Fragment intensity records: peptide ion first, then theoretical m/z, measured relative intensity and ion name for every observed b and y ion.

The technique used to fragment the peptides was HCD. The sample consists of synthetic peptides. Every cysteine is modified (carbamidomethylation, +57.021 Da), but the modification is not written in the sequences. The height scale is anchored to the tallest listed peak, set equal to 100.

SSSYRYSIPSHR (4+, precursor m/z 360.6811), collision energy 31
> '175.071','9' b2
> '175.119','37' y1
> '200.109','1' y3^2
> '248.635','25' y4^2
> '312.178','12' y2
> '399.210','35' y3
> '496.263','100' y4
> '589.807','4' y9^2
> '609.347','1' y5
> '633.323','4' y10^2
> '696.379','1' y6
> '744.331','18' b6
> '831.363','2' b7

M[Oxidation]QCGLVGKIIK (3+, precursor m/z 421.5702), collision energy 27
> '147.113','30' y1
> '187.144','2' y3^2
> '251.192','3' y4^2
> '260.197','17' y2
> '276.101','14' b2
> '279.702','25' y5^2
> '329.237','37' y6^2
> '373.281','17' y3
> '385.779','6' y7^2
> '414.289','38' y8^2
> '436.132','7' b3
> '445.715','2' b8^2
> '493.153','34' b4
> '494.305','65' y9^2
> '501.376','7' y4
> '502.257','6' b9^2
> '558.397','100' y5
> '606.237','32' b5
> '657.466','44' y6
> '705.306','4' b6
> '762.327','2' b7
> '770.550','3' y7
> '827.571','4' y8
> '890.422','1' b8
> '1003.506','2' b9

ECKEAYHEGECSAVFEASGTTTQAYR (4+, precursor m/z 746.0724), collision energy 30
> '175.119','27' y1
> '290.081','12' b2
> '338.182','19' y2
> '370.190','3' y6^2
> '409.219','23' y3
> '418.175','3' b3
> '537.278','40' y4
> '618.255','5' b5
> '638.326','69' y5
> '666.315','3' y12^2
> '739.373','71' y6
> '740.777','15' b12^2
> '776.296','92' b13^2
> '825.830','100' b14^2
> '840.421','52' y7
> '897.442','99' y8
> '899.364','40' b15^2
> '963.885','32' b16^2
> '984.474','75' y9
> '999.404','11' b17^2
> '1055.512','39' y10
> '1184.554','10' y11

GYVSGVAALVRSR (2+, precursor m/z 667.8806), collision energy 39
> '175.119','24' y1
> '221.092','100' b2
> '262.151','15' y2
> '320.160','22' b3
> '351.224','5' y6^2
> '386.743','10' y7^2
> '407.193','6' b4
> '418.252','4' y3
> '436.277','5' y8^2
> '464.214','9' b5
> '464.788','11' y9^2
> '508.304','29' y10^2
> '517.320','5' y4
> '557.838','29' y11^2
> '563.282','2' b6
> '630.405','6' y5
> '634.320','1' b7
> '639.370','6' y12^2
> '701.442','11' y6
> '705.357','1' b8
> '772.479','31' y7
> '871.547','5' y8
> '928.569','13' y9
> '1015.601','26' y10
> '1073.610','3' b11
> '1114.669','4' y11
> '1160.642','1' b12

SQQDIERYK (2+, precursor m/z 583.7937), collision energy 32
> '147.113','92' y1
> '216.098','75' b2
> '310.176','9' y2
> '344.156','9' b3
> '354.706','4' y5^2
> '459.183','8' b4
> '466.277','20' y3
> '476.248','28' y7^2
> '540.278','6' y8^2
> '572.267','4' b5
> '595.320','33' y4
> '708.404','43' y5
> '823.431','71' y6
> '857.411','13' b7
> '951.489','100' y7

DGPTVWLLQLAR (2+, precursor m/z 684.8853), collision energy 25
> '175.119','4' y1
> '246.156','6' y2
> '270.108','1' b3
> '359.240','7' y3
> '371.156','6' b4
> '470.225','15' b5
> '487.299','14' y4
> '598.861','19' y10^2
> '600.383','20' y5
> '627.372','1' y11^2
> '656.304','6' b6
> '713.467','22' y6
> '769.388','5' b7
> '882.472','4' b8
> '899.546','100' y7
> '998.615','10' y8
> '1010.531','1' b9
> '1099.662','3' y9
> '1123.615','1' b10

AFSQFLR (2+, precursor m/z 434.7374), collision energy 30
> '175.119','12' y1
> '219.113','15' b2
> '288.203','5' y2
> '306.145','1' b3
> '399.219','2' y6^2
> '435.271','23' y3
> '563.330','14' y4
> '650.362','100' y5
> '797.430','5' y6

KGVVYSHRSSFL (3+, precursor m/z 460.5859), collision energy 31
> '132.102','100' y1
> '279.170','18' y2
> '285.192','5' b3
> '373.701','12' y6^2
> '384.261','20' b4
> '417.217','18' y7^2
> '464.262','12' b8^2
> '498.749','17' y8^2
> '548.283','12' y9^2
> '551.294','44' b10^2
> '597.817','6' y10^2
> '609.336','32' y5
> '624.828','57' b11^2
> '626.328','63' y11^2
> '634.356','10' b6
> '746.394','27' y6
> '833.426','31' y7
> '996.490','26' y8
> '1095.558','6' y9

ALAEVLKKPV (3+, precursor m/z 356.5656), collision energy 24
> '118.086','11' y1
> '185.128','9' b2
> '215.139','7' y2
> '342.244','10' y6^2
> '343.234','5' y3
> '406.766','8' y7^2
> '442.284','100' y8^2
> '471.329','6' y4
> '498.826','34' y9^2
> '584.413','9' y5
> '683.481','7' y6
> '812.524','2' y7

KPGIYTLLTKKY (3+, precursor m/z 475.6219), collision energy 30
> '182.081','15' y1
> '226.155','11' b2
> '270.163','10' y4^2
> '280.166','1' b5^2
> '283.176','10' b3
> '310.176','61' y2
> '326.705','27' y5^2
> '330.689','8' b6^2
> '383.247','17' y6^2
> '396.261','23' b4
> '433.771','5' y7^2
> '438.271','24' y3
> '515.303','7' y8^2
> '539.319','80' y4
> '558.345','19' b10^2
> '559.324','39' b5
> '571.845','2' y9^2
> '600.355','19' y10^2
> '622.392','10' b11^2
> '648.882','100' y11^2
> '652.403','71' y5
> '660.372','75' b6
> '765.487','18' y6
> '773.456','51' b7
> '866.535','12' y7
> '886.540','4' b8
> '987.587','5' b9
> '1029.598','12' y8
> '1115.682','2' b10
> '1199.703','4' y10

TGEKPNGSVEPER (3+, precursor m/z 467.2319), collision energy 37
> '159.076','16' b2
> '175.119','45' y1
> '201.111','7' y3^2
> '288.119','5' b3
> '304.162','8' y2
> '315.166','1' y5^2
> '401.214','100' y3
> '416.214','2' b4
> '492.741','4' y9^2
> '530.257','38' y4
> '556.788','4' y10^2
> '613.288','1' b12^2
> '627.310','1' b6
> '629.325','19' y5
> '649.820','1' y12^2
> '684.331','7' b7
> '716.357','7' y6
> '771.363','9' b8
> '773.379','11' y7
> '887.422','10' y8
> '984.474','37' y9

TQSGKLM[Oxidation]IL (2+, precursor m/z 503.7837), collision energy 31
> '132.102','18' y1
> '230.114','82' b2
> '245.186','16' y2
> '317.146','5' b3
> '381.694','9' b7^2
> '392.221','10' y3
> '615.346','5' b6
> '633.400','6' y5
> '690.422','14' y6
> '762.381','22' b7
> '777.454','100' y7
> '875.466','10' b8

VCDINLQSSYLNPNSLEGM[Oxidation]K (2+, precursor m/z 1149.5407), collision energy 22
> '351.170','16' y3
> '375.133','11' b3
> '480.212','16' y4
> '488.217','11' b4
> '602.260','16' b5
> '680.328','5' y6
> '715.344','26' b6
> '843.403','21' b7
> '891.424','100' y8
> '930.435','11' b8
> '962.478','5' y17^2
> '1005.467','63' y9
> '1017.467','5' b9
> '1118.551','26' y10
> '1180.530','11' b10
> '1281.614','21' y11
> '1293.614','32' b11
> '1368.646','26' y12
> '1407.657','42' b12
> '1455.678','47' y13
> '1583.737','26' y14
> '1696.821','11' y15
> '1810.864','16' y16

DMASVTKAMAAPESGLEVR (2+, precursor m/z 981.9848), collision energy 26
> '175.119','15' y1
> '247.075','8' b2
> '274.187','16' y2
> '318.112','14' b3
> '403.230','5' y3
> '405.144','22' b4
> '504.212','9' b5
> '573.336','4' y5
> '605.260','23' b6
> '660.367','13' y6
> '679.858','18' y13^2
> '730.382','32' y14^2
> '733.355','10' b7
> '779.917','9' y15^2
> '789.410','3' y7
> '804.392','51' b8
> '823.433','18' y16^2
> '858.951','15' y17^2
> '886.463','100' y8
> '924.471','33' y18^2
> '935.432','28' b9
> '957.500','63' y9
> '1006.470','28' b10
> '1028.537','56' y10
> '1077.507','35' b11
> '1159.578','51' y11
> '1230.615','73' y12
> '1303.602','4' b13
> '1358.710','11' y13
> '1459.757','14' y14